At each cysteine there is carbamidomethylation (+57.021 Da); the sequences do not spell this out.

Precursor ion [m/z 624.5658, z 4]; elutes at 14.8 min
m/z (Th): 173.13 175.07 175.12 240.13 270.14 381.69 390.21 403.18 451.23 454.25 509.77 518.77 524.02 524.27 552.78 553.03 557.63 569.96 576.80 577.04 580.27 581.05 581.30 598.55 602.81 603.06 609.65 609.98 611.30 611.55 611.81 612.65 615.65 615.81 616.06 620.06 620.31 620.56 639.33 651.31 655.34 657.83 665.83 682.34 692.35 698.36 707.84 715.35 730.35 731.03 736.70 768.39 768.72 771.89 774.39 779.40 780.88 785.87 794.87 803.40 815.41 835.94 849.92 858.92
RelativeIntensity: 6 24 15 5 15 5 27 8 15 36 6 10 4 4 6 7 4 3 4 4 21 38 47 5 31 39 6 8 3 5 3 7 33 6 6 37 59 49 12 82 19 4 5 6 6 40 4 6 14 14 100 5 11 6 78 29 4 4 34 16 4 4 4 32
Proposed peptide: SSLDEKQKREEEEKKAEFER - almost certain
Chemical formula: C104H171N31O40 | Monoisotopic mass: 2494.2300 Da | Precursor error: +1.7 ppm | Explained intensity: 81% | Bonds covered: 15 of 19 | Organism: Homo sapiens | Measured neutral mass: 2494.234 Da | Residues whose order the peaks leave open: K8-E11, F18-E19
Peaks accounted for: 175.12 (y1); 451.23 (y3); 580.27 (y4); 651.31 (y5); 779.40 (y6); 390.21 (y6++); 454.25 (y7++); 518.77 (y8++); 569.96 (y13+++); 612.65 (y14+++); 655.34 (y15+++); 698.36 (y16+++); 736.70 (y17+++); 552.78 (y17++++); 581.05 (y18++++); 803.40 (y19+++); 602.81 (y19++++); 175.07 (b2); 403.18 (b4); 665.83 (b11++); 730.35 (b12++); 794.87 (b13++); 858.92 (b14++); 615.65 (b15+++); 639.33 (b16+++); 682.34 (b17+++); 381.69 (y6-NH3++); 509.77 (y8-H2O++); 270.14 (b3-H2O); 785.87 (b13-H2O++); 849.92 (b14-H2O++); 620.06 (parent-H2O++++); 553.03 (y17++++ 13C); 581.30 (y18++++ 13C); 603.06 (y19++++ 13C); 620.31 (parent-H2O++++ 13C); 620.56 (parent-H2O++++ 13C2)

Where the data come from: In terms of species, the sample is from Homo sapiens. Protein interactome samples (immunoprecipitation and other strategies) from HEK293T cells, digested and analysed by LC-MS/MS on a Q Exactive. The sample: strain: HEK293T; material: cells. The enzyme used for digestion was trypsin. MS/MS fragmentation: HCD.